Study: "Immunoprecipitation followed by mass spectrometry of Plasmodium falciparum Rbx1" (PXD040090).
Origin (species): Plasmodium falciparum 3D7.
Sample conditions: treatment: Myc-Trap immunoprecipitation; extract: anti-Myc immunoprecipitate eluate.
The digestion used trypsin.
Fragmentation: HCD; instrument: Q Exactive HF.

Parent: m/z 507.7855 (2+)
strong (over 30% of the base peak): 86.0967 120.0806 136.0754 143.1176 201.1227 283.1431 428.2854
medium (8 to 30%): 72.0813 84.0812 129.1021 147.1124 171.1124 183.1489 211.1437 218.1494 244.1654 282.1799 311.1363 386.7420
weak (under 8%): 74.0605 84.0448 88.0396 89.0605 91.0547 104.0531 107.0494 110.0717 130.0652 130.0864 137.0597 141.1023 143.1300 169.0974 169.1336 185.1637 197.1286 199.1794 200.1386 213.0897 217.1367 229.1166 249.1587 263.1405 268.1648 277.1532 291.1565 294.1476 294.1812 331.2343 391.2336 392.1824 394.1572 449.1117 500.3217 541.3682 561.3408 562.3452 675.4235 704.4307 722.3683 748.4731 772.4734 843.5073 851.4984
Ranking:
#1 YFYIPLAK (confidence 99%)
Modifications: none
Calculated monoisotopic mass: 1013.5586 Da
Error: -2.1 ppm
Source protein: Prodrug activation and resistance esterase (PF3D7_0709700, Q8IBZ2)
Protein positions: 227-234
Organism: Plasmodium falciparum
Ion assignments: 84.08 is imm K-NH3, 86.10 is imm L/I, 120.08 is imm F, 129.10 is y1-H2O, 130.09 is y1-NH3, 136.08 is imm Y, 147.11 is y1, 183.15 is internal-IP-CO, 200.14 is y2-H2O, 201.12 is y2-NH3, 211.14 is internal-IP, 218.15 is y2, 249.16 is internal-YI-CO, 277.15 is internal-YI, 282.18 is internal-PLA, 283.14 is a2, 311.14 is b2, 331.23 is y3, 428.29 is y4, 541.37 is y5, 704.43 is y6, 851.50 is y7